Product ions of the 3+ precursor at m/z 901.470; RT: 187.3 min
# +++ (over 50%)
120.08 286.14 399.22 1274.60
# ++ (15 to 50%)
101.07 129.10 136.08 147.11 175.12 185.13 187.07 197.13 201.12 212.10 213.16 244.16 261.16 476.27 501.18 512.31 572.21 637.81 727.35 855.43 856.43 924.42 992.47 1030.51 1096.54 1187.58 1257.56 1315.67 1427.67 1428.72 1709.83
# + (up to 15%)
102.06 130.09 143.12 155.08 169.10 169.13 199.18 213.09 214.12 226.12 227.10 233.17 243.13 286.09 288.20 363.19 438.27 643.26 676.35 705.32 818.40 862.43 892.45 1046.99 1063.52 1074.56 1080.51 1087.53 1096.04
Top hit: DAVLLVFAN[Deamidated]KQDLPNAMNAAEITDK (prob. 0.40); alternatively DAVLLVFANKQ[Deamidated]DLPNAMNAAEITDK (prob. 0.35); alternatively DAVLLVFANKQDLPNAMNAAEITDK as its M+1 isotope (prob. 0.15)
Peak identities for the leading candidate:
- Q immonium, 101.07
- E immonium, 102.06
- F immonium, 120.08
- y1-H2O+, 129.10
- y1-NH3+, 130.09
- y1+, 147.11
- b2+, 187.07
- internal PN, 212.10
- internal VL, 213.16
- internal EI, 243.13
- b3+, 286.14
- y3+, 363.19
- b4+, 399.22
- y4+, 476.27
- b5+, 512.31
- y12++, 637.81
- y6+, 676.35
- y9+, 992.47
- y10+, 1063.52
- y20-NH3++, 1087.53
- y20++, 1096.04
- y20++ isotope, 1096.54
- y12-NH3+, 1257.56
- y12+, 1274.60
- b12+, 1315.67

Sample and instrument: Organism: Homo sapiens. The proteins underwent trypsin digestion. The fragmentation method was HCD.